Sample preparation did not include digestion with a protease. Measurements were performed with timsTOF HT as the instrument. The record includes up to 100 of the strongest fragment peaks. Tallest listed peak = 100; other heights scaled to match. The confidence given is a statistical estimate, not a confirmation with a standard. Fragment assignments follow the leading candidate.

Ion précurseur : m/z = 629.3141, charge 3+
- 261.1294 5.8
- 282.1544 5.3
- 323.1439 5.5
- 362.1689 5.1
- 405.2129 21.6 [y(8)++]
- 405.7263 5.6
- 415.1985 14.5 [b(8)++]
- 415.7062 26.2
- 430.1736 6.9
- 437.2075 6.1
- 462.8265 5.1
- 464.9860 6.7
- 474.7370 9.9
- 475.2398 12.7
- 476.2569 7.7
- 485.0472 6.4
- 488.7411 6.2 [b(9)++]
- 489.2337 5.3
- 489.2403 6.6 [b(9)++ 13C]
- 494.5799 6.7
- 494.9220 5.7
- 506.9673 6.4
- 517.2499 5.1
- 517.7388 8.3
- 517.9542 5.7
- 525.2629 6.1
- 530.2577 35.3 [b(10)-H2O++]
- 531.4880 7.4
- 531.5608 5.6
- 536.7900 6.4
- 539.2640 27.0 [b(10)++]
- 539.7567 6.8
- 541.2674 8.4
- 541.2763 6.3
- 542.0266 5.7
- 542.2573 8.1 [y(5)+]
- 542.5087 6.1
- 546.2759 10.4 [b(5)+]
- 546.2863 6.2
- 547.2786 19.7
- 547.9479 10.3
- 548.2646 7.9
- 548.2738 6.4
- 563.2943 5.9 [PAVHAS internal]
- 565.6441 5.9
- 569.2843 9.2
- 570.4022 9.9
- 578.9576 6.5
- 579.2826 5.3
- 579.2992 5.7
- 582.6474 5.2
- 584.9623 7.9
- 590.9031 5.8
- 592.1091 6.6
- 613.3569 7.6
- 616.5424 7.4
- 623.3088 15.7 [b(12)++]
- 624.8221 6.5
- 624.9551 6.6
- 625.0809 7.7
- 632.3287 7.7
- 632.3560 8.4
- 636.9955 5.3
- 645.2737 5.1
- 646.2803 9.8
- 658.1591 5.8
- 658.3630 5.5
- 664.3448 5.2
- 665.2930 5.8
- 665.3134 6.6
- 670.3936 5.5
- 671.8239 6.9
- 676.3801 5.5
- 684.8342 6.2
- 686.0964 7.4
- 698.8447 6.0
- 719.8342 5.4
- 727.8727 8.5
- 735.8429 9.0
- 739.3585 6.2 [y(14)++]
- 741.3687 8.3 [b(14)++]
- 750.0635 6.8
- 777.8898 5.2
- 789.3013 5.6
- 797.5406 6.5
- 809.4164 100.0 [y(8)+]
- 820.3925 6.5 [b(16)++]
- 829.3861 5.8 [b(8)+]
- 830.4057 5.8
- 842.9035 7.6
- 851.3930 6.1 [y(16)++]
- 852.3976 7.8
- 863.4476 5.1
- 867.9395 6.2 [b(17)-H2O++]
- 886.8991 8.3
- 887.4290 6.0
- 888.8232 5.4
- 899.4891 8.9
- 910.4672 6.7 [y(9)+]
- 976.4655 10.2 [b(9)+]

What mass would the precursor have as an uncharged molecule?
The value is 1884.920 Da, the product of (m/z − 1.00728) and 3.

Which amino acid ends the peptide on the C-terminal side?
Residue: aspartate (D).

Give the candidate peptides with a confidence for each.
LASHHPADFTPAVHASLD
Assignment confidence: 99%

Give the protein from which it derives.
Hemoglobin subunit alpha (Hba, P01942), residues 110 to 127; the same sequence is also encoded elsewhere (other genes: 4).